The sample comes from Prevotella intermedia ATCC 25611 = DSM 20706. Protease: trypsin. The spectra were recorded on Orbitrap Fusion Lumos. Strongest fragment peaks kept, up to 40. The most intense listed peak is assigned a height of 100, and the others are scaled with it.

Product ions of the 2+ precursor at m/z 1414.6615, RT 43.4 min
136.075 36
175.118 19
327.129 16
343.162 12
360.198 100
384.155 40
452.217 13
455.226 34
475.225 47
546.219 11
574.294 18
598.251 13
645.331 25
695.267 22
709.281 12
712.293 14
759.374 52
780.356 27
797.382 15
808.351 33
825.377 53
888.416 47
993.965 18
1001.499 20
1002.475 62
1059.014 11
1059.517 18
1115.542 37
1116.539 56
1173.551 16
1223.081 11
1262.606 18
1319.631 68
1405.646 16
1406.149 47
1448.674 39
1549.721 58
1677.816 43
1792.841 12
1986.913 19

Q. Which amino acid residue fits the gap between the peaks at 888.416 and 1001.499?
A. Observed difference: 113.083. Matching residue: leucine or isoleucine (L/I). Residue mass: 113.084.

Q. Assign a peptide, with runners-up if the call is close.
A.
* YGYVDNLPNDKTEGFNIENAVDANR (prob. 99%)

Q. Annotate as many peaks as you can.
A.
y(3) 360.198
y(12) 1319.631
y(18)++ 1002.475
y(14) 1549.721
b(7) 825.377
y(7) 759.374
precursor-NH3++ 1406.149
y(8) 888.416
y(4) 475.225
y(15) 1677.816
b(3) 384.155
y(13) 1448.674
y(10) 1115.542
Y immonium 136.075
int PNDK 455.226
b(7)-NH3 808.351
y(6) 645.331
b(6)-NH3 695.267
y(9) 1001.499
y(18)-NH3 1986.913
y(1) 175.118
y(5) 574.294
y(18)-NH3++ 993.965
y(19)++ 13C 1059.517
y(11) 1262.606
int PND 327.129
precursor-H2O++ 1405.646
y(21)++ 1173.551
a(7) 797.382
b(6) 712.293
b(5) 598.251
y(16) 1792.841
int DNL 343.162
y(19)++ 1059.014
y(22)++ 1223.081

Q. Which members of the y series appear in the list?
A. y1, y3, y4, y5, y6, y7, y8, y9, y10, y11, y12, y13, y14, y15, y16, y18, y19, y21 and y22.

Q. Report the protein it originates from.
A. PKD domain-containing protein (CTM58_04565, A0A2M8TU43), residues 220 to 244 (not unique: other genes encoding it, 5).